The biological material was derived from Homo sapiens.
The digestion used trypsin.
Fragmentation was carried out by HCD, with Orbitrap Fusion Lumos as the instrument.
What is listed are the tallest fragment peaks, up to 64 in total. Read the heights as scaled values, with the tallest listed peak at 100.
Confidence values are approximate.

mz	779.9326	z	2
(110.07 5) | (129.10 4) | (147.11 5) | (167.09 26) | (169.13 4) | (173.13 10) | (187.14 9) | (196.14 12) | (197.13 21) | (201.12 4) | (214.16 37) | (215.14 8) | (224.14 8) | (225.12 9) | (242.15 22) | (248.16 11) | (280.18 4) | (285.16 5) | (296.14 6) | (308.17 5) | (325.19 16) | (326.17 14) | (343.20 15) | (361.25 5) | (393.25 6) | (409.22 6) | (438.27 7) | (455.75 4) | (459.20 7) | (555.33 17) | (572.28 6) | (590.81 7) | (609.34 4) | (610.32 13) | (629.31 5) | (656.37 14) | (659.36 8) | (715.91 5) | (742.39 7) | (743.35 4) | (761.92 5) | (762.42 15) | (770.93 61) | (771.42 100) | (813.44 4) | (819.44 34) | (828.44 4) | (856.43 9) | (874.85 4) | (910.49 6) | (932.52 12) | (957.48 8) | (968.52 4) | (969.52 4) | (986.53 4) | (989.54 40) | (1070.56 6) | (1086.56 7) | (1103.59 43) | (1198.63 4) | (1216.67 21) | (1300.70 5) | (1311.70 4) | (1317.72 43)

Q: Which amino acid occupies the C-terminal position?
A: The residue is lysine (K).

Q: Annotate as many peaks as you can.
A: y_1 = 147.11 | y_2 = 248.16 | y_3 = 361.25 | y_4 = 555.33 | y_5 = 656.37 | y_6 = 819.44 | y_7 = 932.52 | y_8 = 989.54 | y_9 = 1103.59 | y_10 = 1216.67 | y_11 = 1317.72 | y_11++ = 659.36 | y_12++ = 715.91 | b_2 = 242.15 | b_3 = 343.20 | b_10 = 1198.63 | b_11 = 1311.70 | y_1-H2O = 129.10 | y_9-NH3 = 1086.56 | y_11-NH3 = 1300.70 | b_2-H2O = 224.14 | b_2-NH3 = 225.12 | b_3-H2O = 325.19 | b_3-NH3 = 326.17 | b_4-H2O = 438.27 | b_6-H2O = 609.34 | b_6-NH3 = 610.32 | b_9-H2O = 986.53 | b_10-H2O++ = 590.81 | a_2 = 214.16 | precursor-H2O++ = 770.93 | precursor-NH3++ = 771.42 | internal-LT-CO = 187.14 | internal-LT-H2O = 197.13 | internal-LT = 215.14 | internal-H(cam)I-CO = 280.18 | internal-LNG = 285.16 | internal-TH(cam) = 296.14 | internal-H(cam)I = 308.17 | internal-TH(cam)I = 409.22 | internal-YTH(cam) = 459.20 | internal-IYTH(cam) = 572.28 | imm H = 110.07

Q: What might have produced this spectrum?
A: QLTLNGIYTH(cam)ITK
Chance of being right: 90%
Runners-up: none close

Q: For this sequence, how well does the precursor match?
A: Error -0.5 ppm vs. calculated m/z 779.9330.

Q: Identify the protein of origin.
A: Forkhead box protein K2 (FOXK2, Q01167), residues 278 to 290.

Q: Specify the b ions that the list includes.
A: b2, b3, b10 and b11.